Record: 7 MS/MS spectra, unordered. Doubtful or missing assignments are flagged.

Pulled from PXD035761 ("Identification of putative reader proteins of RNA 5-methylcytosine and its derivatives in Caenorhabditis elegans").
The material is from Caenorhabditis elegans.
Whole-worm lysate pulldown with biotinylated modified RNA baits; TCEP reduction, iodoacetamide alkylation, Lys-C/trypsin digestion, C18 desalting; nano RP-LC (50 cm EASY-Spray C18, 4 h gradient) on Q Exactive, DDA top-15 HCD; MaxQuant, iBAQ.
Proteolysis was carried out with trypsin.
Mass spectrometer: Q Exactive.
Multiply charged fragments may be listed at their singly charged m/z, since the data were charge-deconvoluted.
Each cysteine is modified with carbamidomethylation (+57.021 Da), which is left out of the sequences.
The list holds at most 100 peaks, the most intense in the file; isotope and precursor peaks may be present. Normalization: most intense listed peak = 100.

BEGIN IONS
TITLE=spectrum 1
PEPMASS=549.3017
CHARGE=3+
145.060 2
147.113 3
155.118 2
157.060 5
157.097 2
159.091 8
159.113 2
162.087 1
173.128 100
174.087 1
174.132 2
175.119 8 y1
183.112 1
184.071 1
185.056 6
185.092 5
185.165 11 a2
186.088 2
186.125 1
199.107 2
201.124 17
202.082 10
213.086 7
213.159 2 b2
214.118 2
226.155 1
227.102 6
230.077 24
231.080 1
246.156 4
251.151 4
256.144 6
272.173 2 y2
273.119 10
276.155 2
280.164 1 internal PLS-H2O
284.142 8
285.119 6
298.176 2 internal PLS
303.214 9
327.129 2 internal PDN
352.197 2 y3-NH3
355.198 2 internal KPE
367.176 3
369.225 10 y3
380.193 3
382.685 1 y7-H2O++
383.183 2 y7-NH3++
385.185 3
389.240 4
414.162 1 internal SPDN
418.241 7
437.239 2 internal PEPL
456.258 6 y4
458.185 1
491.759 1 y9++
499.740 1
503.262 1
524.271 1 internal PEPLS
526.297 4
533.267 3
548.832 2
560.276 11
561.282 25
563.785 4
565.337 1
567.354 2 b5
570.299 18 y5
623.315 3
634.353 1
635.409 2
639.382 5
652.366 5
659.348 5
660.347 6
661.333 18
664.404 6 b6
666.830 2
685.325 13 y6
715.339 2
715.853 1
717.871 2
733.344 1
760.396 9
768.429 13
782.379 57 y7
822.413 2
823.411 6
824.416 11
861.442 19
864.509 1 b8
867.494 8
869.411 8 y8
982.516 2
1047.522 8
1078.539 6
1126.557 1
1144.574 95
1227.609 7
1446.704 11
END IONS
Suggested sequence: VIKPEPLSPDNSPPR
Assignment confidence: 0.99
Lower-ranked matches: none close
Formula: C73H120N20O23; Calculated mass: 1644.8835 Da

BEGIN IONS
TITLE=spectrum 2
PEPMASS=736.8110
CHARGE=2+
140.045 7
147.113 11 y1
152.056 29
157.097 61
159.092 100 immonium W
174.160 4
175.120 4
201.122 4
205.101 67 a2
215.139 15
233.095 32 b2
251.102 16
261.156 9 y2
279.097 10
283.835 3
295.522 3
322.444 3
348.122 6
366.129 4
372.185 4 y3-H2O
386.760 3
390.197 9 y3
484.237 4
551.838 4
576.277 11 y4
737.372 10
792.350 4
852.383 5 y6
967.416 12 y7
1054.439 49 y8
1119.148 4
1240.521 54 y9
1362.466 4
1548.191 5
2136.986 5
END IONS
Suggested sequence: TMWSDFEWENK
Assignment confidence: 0.99
Lower-ranked matches: none close
Formula: C67H89N15O21S; Calculated mass: 1471.6078 Da

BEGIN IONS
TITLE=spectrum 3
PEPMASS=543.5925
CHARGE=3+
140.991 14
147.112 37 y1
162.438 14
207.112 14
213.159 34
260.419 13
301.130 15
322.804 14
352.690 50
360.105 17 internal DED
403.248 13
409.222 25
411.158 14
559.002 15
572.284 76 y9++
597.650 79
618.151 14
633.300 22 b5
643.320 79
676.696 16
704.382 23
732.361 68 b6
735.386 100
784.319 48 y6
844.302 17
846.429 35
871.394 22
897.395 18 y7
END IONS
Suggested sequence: AEREFVIDEDFMK
Assignment confidence: 0.90
Lower-ranked matches: none close
Formula: C72H109N17O24S; Calculated mass: 1627.7552 Da

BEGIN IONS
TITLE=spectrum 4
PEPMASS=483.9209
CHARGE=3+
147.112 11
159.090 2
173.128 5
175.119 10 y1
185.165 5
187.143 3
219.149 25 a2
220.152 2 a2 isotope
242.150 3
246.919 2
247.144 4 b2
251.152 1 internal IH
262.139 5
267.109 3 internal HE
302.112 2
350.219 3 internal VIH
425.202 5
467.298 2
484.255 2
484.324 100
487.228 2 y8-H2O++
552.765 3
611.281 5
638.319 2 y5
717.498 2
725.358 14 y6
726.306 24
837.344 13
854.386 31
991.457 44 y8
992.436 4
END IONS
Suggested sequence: FVVIHESYTQAR
Assignment confidence: 0.99
Lower-ranked matches: none close
Formula: C66H100N18O19; Calculated mass: 1448.7412 Da

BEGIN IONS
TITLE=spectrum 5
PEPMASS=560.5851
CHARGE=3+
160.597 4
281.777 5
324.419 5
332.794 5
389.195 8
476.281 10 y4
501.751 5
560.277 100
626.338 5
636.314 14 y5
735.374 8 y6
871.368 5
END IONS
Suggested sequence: STDYAFEMVCSTLR
Assignment confidence: 0.60
Lower-ranked matches: none close

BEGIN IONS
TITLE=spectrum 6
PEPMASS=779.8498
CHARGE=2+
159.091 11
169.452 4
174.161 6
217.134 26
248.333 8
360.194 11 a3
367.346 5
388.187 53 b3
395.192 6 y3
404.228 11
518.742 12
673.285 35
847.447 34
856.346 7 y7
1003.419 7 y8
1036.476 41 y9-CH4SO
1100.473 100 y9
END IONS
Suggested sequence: (pyro)-QLYAPFECATTM(ox)K
Assignment confidence: 0.90
Lower-ranked matches: none close
Formula: C69H103N15O22S2; Calculated mass: 1557.6844 Da

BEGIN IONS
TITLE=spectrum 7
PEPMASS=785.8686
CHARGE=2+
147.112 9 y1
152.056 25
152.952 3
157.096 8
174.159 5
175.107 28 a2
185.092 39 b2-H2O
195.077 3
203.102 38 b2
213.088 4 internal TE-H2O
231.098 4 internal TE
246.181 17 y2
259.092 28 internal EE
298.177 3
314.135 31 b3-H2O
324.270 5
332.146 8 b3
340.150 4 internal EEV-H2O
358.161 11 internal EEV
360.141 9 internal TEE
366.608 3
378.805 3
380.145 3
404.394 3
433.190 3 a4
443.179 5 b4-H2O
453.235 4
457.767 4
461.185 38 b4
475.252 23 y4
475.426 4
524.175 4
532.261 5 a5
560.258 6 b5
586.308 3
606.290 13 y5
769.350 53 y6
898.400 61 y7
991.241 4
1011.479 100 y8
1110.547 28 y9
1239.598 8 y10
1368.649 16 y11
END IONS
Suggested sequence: TTEEVIEYMNDVK
Assignment confidence: 0.99
Lower-ranked matches: none close
Formula: C67H107N15O26S; Calculated mass: 1569.7232 Da